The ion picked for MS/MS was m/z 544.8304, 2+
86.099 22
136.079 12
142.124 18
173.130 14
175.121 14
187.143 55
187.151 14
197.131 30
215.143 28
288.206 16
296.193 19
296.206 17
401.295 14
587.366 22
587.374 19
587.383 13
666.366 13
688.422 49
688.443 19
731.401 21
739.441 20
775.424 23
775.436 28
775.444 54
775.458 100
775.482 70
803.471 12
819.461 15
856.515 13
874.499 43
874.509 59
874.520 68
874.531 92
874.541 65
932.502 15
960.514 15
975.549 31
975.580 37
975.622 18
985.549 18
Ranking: {"LTVSTWLLR": 0.99}
Precursor mass error: +6.7 ppm
Explained intensity: 35%
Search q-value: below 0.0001
From protein: Lysophosphatidic acid receptor 1 (LPAR1, Q92633)
Protein positions: 116-124
Organism: Homo sapiens
Observed mass: 1087.646 Da
Stretches of unproven order: none
Matched peaks:
86.099,imm L/I
175.121,y1
187.143,a2
197.131,b2-H2O
215.143,b2
288.206,y2
296.193,b3-H2O
401.295,y3
587.366,y4
688.422,y5
775.444,y6
856.515,y7-H2O
874.509,y7
975.549,y8

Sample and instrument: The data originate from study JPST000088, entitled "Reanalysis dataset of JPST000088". Taxonomy: Homo sapiens. enzyme=trypsin. The data come from TripleTOF 5600.